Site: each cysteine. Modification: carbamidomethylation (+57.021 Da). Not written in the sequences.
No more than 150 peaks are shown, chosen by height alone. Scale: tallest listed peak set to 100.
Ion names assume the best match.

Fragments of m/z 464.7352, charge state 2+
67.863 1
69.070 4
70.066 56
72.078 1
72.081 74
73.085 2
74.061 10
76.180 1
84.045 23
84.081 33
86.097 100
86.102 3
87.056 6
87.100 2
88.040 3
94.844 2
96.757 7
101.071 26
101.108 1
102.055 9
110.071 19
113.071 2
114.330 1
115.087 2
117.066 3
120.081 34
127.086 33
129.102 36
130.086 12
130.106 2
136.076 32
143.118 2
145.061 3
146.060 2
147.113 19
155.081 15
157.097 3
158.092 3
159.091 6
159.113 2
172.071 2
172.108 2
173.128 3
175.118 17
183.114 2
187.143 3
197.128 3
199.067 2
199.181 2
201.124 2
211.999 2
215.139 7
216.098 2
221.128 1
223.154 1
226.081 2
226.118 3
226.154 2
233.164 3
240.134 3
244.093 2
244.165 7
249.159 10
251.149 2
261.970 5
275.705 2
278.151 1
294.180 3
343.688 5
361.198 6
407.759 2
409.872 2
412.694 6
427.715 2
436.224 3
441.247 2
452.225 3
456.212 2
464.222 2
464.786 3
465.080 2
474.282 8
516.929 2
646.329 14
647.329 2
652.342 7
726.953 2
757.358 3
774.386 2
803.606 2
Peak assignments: [(175.118, "y(1) +R"), (361.198, "y(2) +W"), (474.282, "y(3) +I"), (646.329, "y(5) +GD"), (774.386, "y(6) +Q"), (436.224, "y(7)++ +P"), (155.081, "b(2) +GP"), (158.092, "y(1)-NH3"), (757.358, "y(6)-NH3"), (427.715, "y(7)-NH3++"), (127.086, "a(2)"), (70.066, "P immonium"), (84.045, "Q-NH3 immonium"), (86.097, "L/I immonium"), (88.040, "D immonium"), (101.071, "Q immonium"), (159.091, "W immonium"), (87.100, "L/I immonium isotope"), (647.329, "y(5) isotope")]
Matches:
#1 GPQGDIWR [0.99]
Modifications: none | Precursor error: -0.4 ppm | Intensity explained: 42% | Bonds covered: 6 of 7 | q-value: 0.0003 | Neutral mass: 927.456 Da

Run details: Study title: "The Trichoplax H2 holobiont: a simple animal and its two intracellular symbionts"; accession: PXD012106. The origin of the sample is Trichoplax sp. H2. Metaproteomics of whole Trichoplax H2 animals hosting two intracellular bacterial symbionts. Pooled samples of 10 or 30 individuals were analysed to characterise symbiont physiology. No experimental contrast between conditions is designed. Conditions of this sample: material: whole animals. The digest was prepared with trypsin. Spectra were acquired by HCD fragmentation; the instrument was Q Exactive.